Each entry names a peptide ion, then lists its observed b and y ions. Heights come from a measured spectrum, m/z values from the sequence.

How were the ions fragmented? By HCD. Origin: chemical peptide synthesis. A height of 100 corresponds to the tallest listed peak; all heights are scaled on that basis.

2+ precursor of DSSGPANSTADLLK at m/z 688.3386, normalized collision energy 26
147.113 14 y1+
203.066 11 b2+
260.197 11 y2+
290.098 2 b3+
347.120 10 b4+
373.281 10 y3+
444.173 2 b5+
488.308 9 y4+
515.210 6 b6+
515.282 100 y10++
543.793 54 y11++
559.345 10 y5+
587.309 40 y12++
629.253 4 b7+
630.825 5 y13++
660.393 21 y6+
716.285 3 b8+
747.425 45 y7+
817.332 1 b9+
861.468 47 y8+
932.505 18 y9+
1029.557 54 y10+
1086.579 28 y11+
1116.480 2 b12+
1173.611 10 y12+

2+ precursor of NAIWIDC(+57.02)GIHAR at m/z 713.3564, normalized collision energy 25
175.119 2 y1+
186.087 18 b2+
246.156 4 y2+
299.171 37 b3+
357.179 1 y6++
383.215 7 y3+
414.693 1 y7++
471.235 1 y8++
485.251 13 b4+
496.299 1 y4+
553.320 4 y5+
564.274 19 y9++
598.335 3 b5+
620.816 18 y10++
626.301 1 b11++
656.335 3 y11++
713.351 100 y6+
713.362 100 b6+
828.378 22 y7+
873.392 1 b7+
930.414 1 b8+
941.462 23 y8+
1043.498 1 b9+
1127.542 45 y9+
1180.557 2 b10+
1240.625 4 y10+
1251.594 1 b11+

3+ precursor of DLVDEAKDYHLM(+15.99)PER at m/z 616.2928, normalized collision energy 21
175.119 4 y1+
229.118 31 b2+
328.187 8 b3+
331.171 2 y5++
399.700 4 y6++
401.214 6 y3+
443.214 2 b4+
481.232 100 y7++
538.745 3 y8++
548.250 8 y4+
572.256 2 b5+
593.772 9 b10++
602.793 6 y9++
638.311 14 y10++
643.293 3 b6+
650.314 7 b11++
661.334 8 y5+
702.832 9 y11++
723.832 3 b12++
760.346 55 y12++
809.880 30 y13++
836.880 5 b14++
886.415 48 b8+
1049.479 2 b9+

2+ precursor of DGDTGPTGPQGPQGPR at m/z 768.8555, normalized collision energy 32
173.056 7 b2+
175.119 4 y1+
272.172 11 y2+
288.083 20 b3+
329.193 28 y3+
389.130 13 b4+
418.722 12 y8++
446.152 16 b5+
447.233 12 y9++
457.252 3 y4+
497.757 7 y10++
543.205 6 b6+
546.283 78 y11++
554.305 33 y5+
574.794 45 y12++
611.326 70 y6+
625.318 12 y13++
644.252 7 b7+
682.831 1 y14++
701.274 8 b8+
711.342 1 y15++
739.385 8 y7+
798.326 1 b9+
836.437 100 y8+
893.459 100 y9+
926.385 2 b10+
983.406 2 b11+
994.506 24 y10+
1091.559 58 y11+
1148.581 32 y12+
1208.518 1 b13+
1249.628 4 y13+
1265.539 1 b14+

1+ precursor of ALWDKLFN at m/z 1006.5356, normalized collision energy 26
185.128 12 b2+
371.208 12 b3+
486.235 30 b4+
521.308 18 y4+
614.330 33 b5+
636.335 12 y5+
727.414 100 b6+
822.414 11 y6+
874.482 72 b7+